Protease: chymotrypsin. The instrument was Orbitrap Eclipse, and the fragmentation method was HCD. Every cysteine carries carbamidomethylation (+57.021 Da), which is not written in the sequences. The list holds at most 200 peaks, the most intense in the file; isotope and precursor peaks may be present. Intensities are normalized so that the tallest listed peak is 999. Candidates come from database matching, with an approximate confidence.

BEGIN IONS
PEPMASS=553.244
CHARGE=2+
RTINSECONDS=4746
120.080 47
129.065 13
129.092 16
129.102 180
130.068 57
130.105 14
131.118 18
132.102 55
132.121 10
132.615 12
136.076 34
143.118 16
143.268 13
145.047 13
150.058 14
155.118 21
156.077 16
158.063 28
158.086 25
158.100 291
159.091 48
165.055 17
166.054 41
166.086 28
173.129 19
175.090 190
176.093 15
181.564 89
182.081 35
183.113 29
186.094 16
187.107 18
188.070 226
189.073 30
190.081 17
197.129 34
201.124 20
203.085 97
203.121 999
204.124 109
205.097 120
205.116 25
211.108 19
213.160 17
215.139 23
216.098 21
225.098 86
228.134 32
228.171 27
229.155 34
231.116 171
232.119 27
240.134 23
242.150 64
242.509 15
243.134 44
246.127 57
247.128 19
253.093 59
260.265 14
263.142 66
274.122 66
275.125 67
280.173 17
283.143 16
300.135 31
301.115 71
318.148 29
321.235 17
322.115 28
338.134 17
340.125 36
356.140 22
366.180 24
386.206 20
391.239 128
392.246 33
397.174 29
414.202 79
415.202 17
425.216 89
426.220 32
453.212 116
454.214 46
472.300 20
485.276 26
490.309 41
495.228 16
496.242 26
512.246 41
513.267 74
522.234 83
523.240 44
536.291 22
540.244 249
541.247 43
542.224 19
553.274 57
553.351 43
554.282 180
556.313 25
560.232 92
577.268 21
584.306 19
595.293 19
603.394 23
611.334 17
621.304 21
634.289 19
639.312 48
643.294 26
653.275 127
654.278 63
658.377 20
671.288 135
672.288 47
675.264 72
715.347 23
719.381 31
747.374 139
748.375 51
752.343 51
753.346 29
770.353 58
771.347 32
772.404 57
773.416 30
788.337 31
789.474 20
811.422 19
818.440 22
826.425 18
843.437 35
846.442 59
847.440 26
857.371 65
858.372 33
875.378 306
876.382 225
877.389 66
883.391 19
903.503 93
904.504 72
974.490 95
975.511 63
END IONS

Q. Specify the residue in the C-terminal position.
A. Tryptophan, i.e. W.

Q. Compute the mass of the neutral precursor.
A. 1104.473 Da, the result of (m/z minus 1.00728) times 2.

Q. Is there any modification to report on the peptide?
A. Negative.

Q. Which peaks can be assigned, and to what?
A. 205.097 -> y1; 560.232 -> y4; 675.264 -> y5; 338.134 -> y5^2; 788.337 -> y6; 875.378 -> y7; 231.116 -> b2; 318.148 -> b3; 770.353 -> b7; 542.224 -> y4-H2O; 857.371 -> y7-H2O; 300.135 -> b3-H2O; 752.343 -> b7-H2O; 883.391 -> b8-H2O; 203.121 -> a2; 322.115 -> internal DHS-H2O; 340.125 -> internal DHS; 356.140 -> internal HSM; 366.180 -> internal LDH; 453.212 -> internal SLDH; 159.091 -> immonium W; 204.124 -> a2 iso1; 232.119 -> b2 iso1; 454.214 -> internal SLDH iso1; 753.346 -> b7-H2O iso1; 858.372 -> y7-H2O iso1; 876.382 -> y7 iso1; 877.389 -> y7 iso2

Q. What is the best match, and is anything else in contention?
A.
1. MVSLDHSMW (prob. 99%)

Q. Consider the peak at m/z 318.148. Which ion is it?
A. The peak at m/z 318.148 is the ion b3, which here means the first 3 residues (MVS), charge 1+.

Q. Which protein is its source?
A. Acyl-coenzyme A thioesterase 8 (ACOT8, O14734), residues 252 to 260.

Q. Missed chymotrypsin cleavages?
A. 1 left uncut: after L4.